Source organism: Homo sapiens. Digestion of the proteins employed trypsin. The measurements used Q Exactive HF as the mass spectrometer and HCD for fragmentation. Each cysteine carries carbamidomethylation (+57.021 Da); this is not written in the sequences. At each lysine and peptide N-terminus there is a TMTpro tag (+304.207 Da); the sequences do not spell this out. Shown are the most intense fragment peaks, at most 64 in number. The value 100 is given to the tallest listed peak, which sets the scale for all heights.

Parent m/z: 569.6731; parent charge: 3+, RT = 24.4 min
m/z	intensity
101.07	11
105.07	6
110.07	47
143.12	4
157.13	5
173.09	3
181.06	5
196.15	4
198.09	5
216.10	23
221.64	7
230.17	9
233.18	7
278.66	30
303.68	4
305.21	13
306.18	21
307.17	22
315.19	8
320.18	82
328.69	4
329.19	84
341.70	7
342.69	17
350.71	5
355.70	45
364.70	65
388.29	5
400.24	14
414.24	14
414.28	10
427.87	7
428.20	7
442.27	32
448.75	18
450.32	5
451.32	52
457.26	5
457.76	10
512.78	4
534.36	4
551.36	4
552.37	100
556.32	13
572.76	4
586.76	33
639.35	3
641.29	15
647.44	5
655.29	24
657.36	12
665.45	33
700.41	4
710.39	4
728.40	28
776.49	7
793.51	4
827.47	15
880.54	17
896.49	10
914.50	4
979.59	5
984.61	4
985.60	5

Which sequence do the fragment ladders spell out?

The 3+ precursor at m/z 569.6731 corresponds to a neutral mass of 1705.997 Da.

The y ladder begins at 19.018 (water plus a proton) and is read from the C-terminus:
y1 451.32: +432.30 = K(+304.21)
y2 552.37: +101.05 = T
y3 665.45: +113.08 = L/I
y4 793.51: +128.06 = Q
y5 880.54: +87.03 = S
Subtracting the last y ion from MH+: 826.46 = unidentified residues

b fragments, read from the N-terminus, starting with one proton (1.007):
b1 442.27: +441.26 = H with the terminal +304.21
b2 556.32: +114.05 = N
b3 657.36: +101.04 = T
b4 728.40: +71.04 = A
b5 827.47: +99.07 = V
b6 914.50: +87.03 = S

Sequence matched: HNTAVSQLTK (theoretical mass 1705.997 Da). Telling L from I takes more than these masses.

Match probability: 99%
Ions assigned:
552.37	y2
329.19	b3²⁺
320.18	b3-H2O²⁺
364.70	b4²⁺
451.32	y1
110.07	H immonium
355.70	b4-H2O²⁺
665.45	y3
442.27	b1
278.66	b2²⁺
728.40	b4
216.10	int NT
448.75	b6-H2O²⁺
880.54	y5
827.47	b5
414.24	b5²⁺
305.21	whole tag
556.32	b2
657.36	b3
101.07	Q immonium
457.76	b6²⁺
896.49	b6-H2O
414.28	a1
221.64	b1²⁺
776.49	y4-NH3
198.09	int NT-H2O
647.44	y3-H2O
700.41	a4
914.50	b6
793.51	y4
512.78	b7-H2O²⁺
534.36	y2-H2O
710.39	b4-H2O
639.35	b3-H2O
173.09	int TA